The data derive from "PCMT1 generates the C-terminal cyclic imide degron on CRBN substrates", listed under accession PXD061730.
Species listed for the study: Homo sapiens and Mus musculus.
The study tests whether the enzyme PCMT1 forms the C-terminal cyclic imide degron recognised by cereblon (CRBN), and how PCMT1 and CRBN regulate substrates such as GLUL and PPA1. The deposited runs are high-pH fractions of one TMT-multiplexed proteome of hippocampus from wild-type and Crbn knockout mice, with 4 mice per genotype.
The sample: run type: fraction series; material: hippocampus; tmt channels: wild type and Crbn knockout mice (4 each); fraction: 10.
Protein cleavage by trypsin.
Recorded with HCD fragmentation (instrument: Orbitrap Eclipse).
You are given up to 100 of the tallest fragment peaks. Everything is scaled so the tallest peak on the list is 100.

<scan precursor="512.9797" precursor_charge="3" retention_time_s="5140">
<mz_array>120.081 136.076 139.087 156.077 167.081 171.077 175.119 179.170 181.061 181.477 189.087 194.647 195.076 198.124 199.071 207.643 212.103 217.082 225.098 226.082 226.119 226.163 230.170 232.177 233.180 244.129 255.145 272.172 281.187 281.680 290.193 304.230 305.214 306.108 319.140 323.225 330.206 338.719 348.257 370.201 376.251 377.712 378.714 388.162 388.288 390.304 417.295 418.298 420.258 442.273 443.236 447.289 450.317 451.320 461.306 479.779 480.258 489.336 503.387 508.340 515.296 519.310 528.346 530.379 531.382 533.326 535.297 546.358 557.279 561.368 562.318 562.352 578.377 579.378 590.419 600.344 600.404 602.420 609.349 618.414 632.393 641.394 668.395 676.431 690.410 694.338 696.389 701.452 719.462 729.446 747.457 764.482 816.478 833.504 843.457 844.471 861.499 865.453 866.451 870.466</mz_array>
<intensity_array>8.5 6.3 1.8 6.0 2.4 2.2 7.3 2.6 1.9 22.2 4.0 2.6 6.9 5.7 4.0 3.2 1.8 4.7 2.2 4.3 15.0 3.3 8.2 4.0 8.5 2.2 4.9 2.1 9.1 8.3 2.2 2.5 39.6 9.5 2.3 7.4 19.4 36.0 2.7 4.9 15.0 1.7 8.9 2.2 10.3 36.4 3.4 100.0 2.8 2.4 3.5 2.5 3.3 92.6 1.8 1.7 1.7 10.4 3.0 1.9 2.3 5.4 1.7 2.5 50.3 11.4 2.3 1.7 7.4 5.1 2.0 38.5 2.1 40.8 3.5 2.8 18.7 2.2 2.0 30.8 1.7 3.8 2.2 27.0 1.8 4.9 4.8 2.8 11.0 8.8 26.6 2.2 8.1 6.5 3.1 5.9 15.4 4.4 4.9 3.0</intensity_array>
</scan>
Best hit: [TMTpro]-IISENPQK[TMTpro] (99%)
Mods: a TMTpro tag on the N-terminus and a TMTpro tag on K8; Chemical formula: C56[13C]14H119N13[15N]4O20; Calculated mass: 1535.9168 Da; Intensity explained: 68%; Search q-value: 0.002; Measured neutral mass: 1535.917 Da
Ion assignments: 451.320 -> y_1+, 226.163 -> y_1++, 579.378 -> y_2+, 290.193 -> y_2++, 676.431 -> y_3+, 338.719 -> y_3++, 418.298 -> b_1+, 531.382 -> b_2+, 618.414 -> b_3+, 747.457 -> b_4+, 861.499 -> b_5+, 561.368 -> y_2-H2O+, 562.352 -> y_2-NH3+, 281.680 -> y_2-NH3++, 330.206 -> y_3-NH3++, 600.404 -> b_3-H2O+, 729.446 -> b_4-H2O+, 844.471 -> b_5-NH3+, 390.304 -> a_1+, 503.387 -> a_2+, 590.419 -> a_3+, 719.462 -> a_4+, 833.504 -> a_5+, 189.087 -> int. SE-CO, 198.124 -> int. PQ-CO, 199.071 -> int. SE-H2O, 212.103 -> int. NP, 217.082 -> int. SE, 226.119 -> int. PQ, 305.214 -> intact tag